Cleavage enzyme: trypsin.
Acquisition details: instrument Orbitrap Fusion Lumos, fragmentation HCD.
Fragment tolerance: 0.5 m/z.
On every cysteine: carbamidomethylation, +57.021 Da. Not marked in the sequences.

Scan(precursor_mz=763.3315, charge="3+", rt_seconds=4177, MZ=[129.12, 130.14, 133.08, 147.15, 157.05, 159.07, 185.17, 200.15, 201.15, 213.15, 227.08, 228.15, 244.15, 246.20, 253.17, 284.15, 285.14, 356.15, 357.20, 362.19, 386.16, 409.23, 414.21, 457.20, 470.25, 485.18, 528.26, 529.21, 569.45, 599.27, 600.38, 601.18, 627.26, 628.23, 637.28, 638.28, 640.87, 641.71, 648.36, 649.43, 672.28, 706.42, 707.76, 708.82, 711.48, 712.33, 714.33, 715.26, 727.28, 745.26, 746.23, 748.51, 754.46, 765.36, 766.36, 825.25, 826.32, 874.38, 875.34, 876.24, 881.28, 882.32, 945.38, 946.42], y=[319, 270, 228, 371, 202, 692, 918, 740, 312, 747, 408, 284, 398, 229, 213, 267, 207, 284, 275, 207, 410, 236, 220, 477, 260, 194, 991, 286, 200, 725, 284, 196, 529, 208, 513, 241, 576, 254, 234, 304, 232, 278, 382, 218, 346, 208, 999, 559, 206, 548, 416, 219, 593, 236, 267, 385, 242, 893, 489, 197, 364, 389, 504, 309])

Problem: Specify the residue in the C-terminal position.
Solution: The residue is arginine (R).

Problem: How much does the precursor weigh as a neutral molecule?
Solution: With 1.00728 as the proton mass, (m/z − 1.00728) × 3 = 2286.973 Da.

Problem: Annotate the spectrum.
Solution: 714.33 y8 | 528.26 y6 | 874.38 y9 | 599.27 b5 | 159.07 imm. W | 715.26 y8 iso1 | 627.26 y7 | 945.38 y10 | 875.34 y9 iso1 | 457.20 y5 | 386.16 y4 | 244.15 b2 | 882.32 b8 | 825.25 b7 | 707.76 b12++ | 881.28 b15++ | 946.42 y10 iso1 | 529.21 y6 iso1 | 600.38 b5 iso1 | 470.25 b4 | 826.32 b7 iso1 | 672.28 b11++ | 628.23 y7 iso1 | 157.05 y1-H2O

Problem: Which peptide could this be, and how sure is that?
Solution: SRPEEPEGCWDACSVAAGGPR [high]

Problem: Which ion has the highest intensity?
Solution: m/z 714.33 is due to y8, that is, the last 8 residues (SVAAGGPR), charge 1+.

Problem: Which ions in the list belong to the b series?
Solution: b2, b4, b5, b7, b8, b11, b12 and b15.